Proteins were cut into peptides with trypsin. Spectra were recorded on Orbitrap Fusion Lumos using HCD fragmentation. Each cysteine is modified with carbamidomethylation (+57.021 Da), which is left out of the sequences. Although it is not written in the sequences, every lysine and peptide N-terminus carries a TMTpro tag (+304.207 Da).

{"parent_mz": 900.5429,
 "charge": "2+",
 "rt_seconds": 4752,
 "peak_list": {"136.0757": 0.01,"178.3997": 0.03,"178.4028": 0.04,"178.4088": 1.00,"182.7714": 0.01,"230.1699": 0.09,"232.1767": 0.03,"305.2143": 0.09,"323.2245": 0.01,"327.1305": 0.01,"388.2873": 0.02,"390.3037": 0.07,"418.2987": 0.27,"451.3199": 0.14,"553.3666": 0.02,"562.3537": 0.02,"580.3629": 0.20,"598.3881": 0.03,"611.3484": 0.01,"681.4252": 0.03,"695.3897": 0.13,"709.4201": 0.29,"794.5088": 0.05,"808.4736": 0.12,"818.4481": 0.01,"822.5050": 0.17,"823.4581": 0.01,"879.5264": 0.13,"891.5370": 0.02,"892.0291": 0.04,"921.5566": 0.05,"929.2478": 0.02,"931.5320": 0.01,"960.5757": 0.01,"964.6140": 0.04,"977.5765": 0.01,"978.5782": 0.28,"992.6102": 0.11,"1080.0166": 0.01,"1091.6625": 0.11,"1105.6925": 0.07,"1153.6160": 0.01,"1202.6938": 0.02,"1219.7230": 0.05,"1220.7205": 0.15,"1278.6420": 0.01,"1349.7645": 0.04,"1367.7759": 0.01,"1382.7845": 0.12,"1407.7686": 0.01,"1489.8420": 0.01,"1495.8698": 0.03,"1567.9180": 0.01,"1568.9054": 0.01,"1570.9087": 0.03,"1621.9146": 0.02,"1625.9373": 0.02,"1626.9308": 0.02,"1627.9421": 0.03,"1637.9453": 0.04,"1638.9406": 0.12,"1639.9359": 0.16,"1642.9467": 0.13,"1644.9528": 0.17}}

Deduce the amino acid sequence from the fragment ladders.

The precursor appears at m/z 900.5429 with charge 2+; its neutral mass is 1799.071 Da.

y fragments, read from the C-terminus, starting with one water and one proton (19.018):
y1 451.3199: +432.3021 = K(+304.21)
y2 580.3629: +129.0430 = E
y3 695.3897: +115.0268 = D
y4 808.4736: +113.0839 = L/I
y5 921.5566: +113.0830 = L/I
y6 978.5782: +57.0216 = G
y7 1091.6625: +113.0843 = L/I
y8 1219.7230: +128.0605 = Q
y9 1382.7845: +163.0615 = Y
Going from the last y ion to the whole peptide (MH+): 417.29 = L/I with the terminal +304.21

Series: b; read from: N-terminus; start: a proton (1.007):
b1 418.2987: +417.2914 = L/I with the terminal +304.21
b3 709.4201: +291.1214 = a gap (could be Q + Y, in either order)
b4 822.5050: +113.0849 = L/I
b5 879.5264: +57.0214 = G
b6 992.6102: +113.0838 = L/I
b7 1105.6925: +113.0823 = L/I
b8 1220.7205: +115.0280 = D
b9 1349.7645: +129.0440 = E
From: last b ion; to: whole peptide (MH+ - H2O); difference: 432.30 = K(+304.21)

Peptide matched to the spectrum: LYQIGLLDEK, computed mass 1799.069 Da. Telling L from I takes more than these masses.

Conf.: 99%
Interpreted peaks:
136.0757 → immonium Y
305.2143 → cleaved tag
390.3037 → a1
418.2987 → b1
451.3199 → y1
553.3666 → a2
562.3537 → y2-H2O
580.3629 → y2
681.4252 → a3
695.3897 → y3
709.4201 → b3
794.5088 → a4
808.4736 → y4
822.5050 → b4
879.5264 → b5
891.5370 → prec-H2O²⁺
892.0291 → prec-NH3²⁺
921.5566 → y5
960.5757 → y6-H2O
964.6140 → a6
978.5782 → y6
992.6102 → b6
1091.6625 → y7
1105.6925 → b7
1219.7230 → y8
1220.7205 → b8
1349.7645 → b9
1382.7845 → y9